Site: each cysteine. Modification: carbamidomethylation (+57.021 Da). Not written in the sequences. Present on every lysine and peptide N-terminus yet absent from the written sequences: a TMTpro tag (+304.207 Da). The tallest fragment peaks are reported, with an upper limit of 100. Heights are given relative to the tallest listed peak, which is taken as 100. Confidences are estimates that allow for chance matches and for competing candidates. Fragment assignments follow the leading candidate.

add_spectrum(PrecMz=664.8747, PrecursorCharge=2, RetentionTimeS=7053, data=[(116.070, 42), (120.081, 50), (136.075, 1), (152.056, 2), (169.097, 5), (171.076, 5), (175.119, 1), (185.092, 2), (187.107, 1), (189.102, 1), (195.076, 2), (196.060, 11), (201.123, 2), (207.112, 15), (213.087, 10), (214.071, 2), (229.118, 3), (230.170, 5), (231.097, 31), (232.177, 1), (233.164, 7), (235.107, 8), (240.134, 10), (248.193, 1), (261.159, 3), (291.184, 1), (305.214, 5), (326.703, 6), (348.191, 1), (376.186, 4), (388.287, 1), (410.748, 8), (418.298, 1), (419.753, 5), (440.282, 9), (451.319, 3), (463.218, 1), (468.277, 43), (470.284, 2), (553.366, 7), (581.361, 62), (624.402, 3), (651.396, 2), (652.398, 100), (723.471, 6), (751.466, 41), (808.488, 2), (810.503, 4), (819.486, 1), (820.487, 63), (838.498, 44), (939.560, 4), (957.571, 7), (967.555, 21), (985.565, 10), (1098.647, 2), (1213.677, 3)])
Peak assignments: 116.070 y1, 231.097 y2, 468.277 b1, 581.361 b2, 652.398 b3, 751.466 b4, 838.498 b5, 985.565 b6, 1098.647 b7, 1213.677 b8, 213.087 y2-H2O, 820.487 b5-H2O, 967.555 b6-H2O, 440.282 a1, 553.366 a2, 624.402 a3, 723.471 a4, 810.503 a5, 957.571 a6, 169.097 int VS-H2O, 187.107 int VS, 201.123 int ID-CO, 207.112 int SF-CO, 229.118 int ID, 233.164 int FI-CO, 235.107 int SF, 261.159 int FI, 348.191 int SFI, 376.186 int FID, 463.218 int SFID, 120.081 F immonium, 136.075 Y immonium, 305.214 cleaved tag
First choice: YIAVSFIDP 99%
Molecular formula: C58[13C]7H98N10[15N]2O17 | Monoisotopic mass: 1327.7348 Da | Precursor mass error: +0.0 ppm | Share of listed intensity explained: 89% | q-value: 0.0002 | Observed mass: 1327.735 Da | Residues the ladder does not order: none

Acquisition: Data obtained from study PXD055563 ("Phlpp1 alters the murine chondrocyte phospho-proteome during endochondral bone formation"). Derived from Mus musculus. The sample: material: chondrocytes; extract: phosphopeptide enriched (Fe-NTA); fraction: 11. The protease here was trypsin. The experiment used Orbitrap Fusion Lumos as its mass spectrometer.